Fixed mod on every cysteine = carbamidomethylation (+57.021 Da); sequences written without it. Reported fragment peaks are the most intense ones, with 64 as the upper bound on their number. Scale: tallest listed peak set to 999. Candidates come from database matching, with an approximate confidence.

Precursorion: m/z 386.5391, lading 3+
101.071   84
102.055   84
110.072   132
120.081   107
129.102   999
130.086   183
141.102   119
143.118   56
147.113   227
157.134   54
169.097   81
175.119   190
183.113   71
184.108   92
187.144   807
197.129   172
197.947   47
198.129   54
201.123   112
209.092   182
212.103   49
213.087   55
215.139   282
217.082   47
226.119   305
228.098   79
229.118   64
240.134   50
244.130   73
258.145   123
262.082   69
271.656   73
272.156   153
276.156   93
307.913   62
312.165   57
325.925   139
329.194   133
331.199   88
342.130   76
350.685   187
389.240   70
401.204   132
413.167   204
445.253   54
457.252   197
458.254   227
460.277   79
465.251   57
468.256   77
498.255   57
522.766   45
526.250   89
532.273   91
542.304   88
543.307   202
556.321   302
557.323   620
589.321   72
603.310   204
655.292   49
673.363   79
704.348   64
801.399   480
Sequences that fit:
#1 LDKPDEAIEK - very strong
Modifications: none
Precursor error: -1.8 ppm
Share of listed intensity explained: 30%
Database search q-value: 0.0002
Source protein: Fatty acid synthase subunit beta (FAS1, P07149)
Protein's organism: Saccharomyces cerevisiae
Termini: one end was not made by the enzyme
Order taken from the database: none
Labelled peaks: immonium E at 102.06; y1-H2O+ at 129.10; y1-NH3+ at 130.09; y1+ at 147.11; a2+ at 201.12; b2+ at 229.12; y2-H2O+ at 258.15; y2+ at 276.16; y3+ at 389.24; y7++ at 401.20; y4+ at 460.28; y8++ at 465.25; y9++ at 522.77; y5+ at 589.32; y6+ at 704.35; y7+ at 801.40

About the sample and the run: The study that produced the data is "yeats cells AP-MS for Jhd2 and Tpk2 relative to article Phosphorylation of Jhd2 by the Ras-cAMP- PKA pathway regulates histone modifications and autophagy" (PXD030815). Taxon: Saccharomyces cerevisiae. Recorded for this sample: material: affinity-purified protein complexes from cell lysate; medium: YPD rich medium; time: grown to OD600 1.0; extract: anti-FLAG or IgG bead affinity purification, on-bead trypsin digest. Peptides were produced with trypsin as the protease. Acquisition: HCD on Q Exactive HF.